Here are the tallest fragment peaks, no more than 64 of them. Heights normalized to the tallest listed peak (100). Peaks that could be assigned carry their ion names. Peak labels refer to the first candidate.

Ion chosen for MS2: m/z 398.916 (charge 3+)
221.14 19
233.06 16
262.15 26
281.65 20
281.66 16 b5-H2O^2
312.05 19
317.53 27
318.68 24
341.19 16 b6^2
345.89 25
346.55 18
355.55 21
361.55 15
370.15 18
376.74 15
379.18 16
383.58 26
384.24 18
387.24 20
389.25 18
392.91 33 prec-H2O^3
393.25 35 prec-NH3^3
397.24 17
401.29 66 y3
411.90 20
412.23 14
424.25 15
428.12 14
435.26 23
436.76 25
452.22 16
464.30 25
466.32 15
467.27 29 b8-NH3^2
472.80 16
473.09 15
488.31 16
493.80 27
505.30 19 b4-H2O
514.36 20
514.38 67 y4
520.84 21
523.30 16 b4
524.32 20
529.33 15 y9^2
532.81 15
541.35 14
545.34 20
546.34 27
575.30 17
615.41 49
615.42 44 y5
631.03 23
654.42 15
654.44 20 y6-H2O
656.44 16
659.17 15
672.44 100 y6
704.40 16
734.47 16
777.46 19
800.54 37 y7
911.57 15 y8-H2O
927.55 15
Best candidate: HKEKGTIRLL
Confidence: 99%
Modifications: none | Bond coverage: 6 of 9 | From protein: Ran-specific GTPase-activating protein (Ranbp1, P34022) | Protein positions: 80-89 | Protein's organism: Mus musculus | Measured neutral mass: 1193.726 Da

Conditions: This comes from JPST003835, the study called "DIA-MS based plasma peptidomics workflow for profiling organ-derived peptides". Organism: Mus musculus. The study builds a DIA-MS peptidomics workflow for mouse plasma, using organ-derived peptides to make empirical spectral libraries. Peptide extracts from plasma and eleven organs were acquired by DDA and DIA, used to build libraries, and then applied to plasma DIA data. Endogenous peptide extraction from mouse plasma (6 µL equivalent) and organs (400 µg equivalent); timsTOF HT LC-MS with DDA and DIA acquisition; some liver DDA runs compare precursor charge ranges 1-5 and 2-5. Experimental condition: material: liver; extract: endogenous peptide extract. No digest: the peptides were measured without adding a protease. Acquisition instrument: timsTOF HT.